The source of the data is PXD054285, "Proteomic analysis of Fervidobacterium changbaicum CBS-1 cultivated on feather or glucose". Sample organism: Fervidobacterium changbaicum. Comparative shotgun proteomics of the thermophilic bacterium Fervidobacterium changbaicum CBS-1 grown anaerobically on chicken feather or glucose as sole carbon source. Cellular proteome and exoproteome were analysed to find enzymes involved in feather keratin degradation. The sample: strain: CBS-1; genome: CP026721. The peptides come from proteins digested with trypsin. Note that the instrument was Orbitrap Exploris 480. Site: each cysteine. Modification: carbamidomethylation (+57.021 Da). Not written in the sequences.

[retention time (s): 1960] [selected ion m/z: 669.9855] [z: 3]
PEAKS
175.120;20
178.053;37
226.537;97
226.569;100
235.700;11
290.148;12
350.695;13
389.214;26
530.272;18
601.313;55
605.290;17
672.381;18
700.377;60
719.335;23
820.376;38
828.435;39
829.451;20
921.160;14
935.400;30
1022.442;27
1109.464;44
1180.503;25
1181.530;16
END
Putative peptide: MRELAVQASSDTNTDVDR, 99%
Mods: none
Chemical formula: C79H134N26O33S
Matched intensity: 61%
Bond coverage: 13 of 17
Precursor neutral mass: 2006.935 Da
Order taken from the database: M1-L4, T14-D15
Ions assigned:
mz,ion
700.377,b6+
601.313,b5+
1109.464,y10+
828.435,b7+
820.376,y7+
935.400,y8+
1022.442,y9+
389.214,y3+
1180.503,y11+
719.335,y6+
175.120,y1+
530.272,b4+
672.381,a6+
605.290,y5+
350.695,b6++
290.148,y2+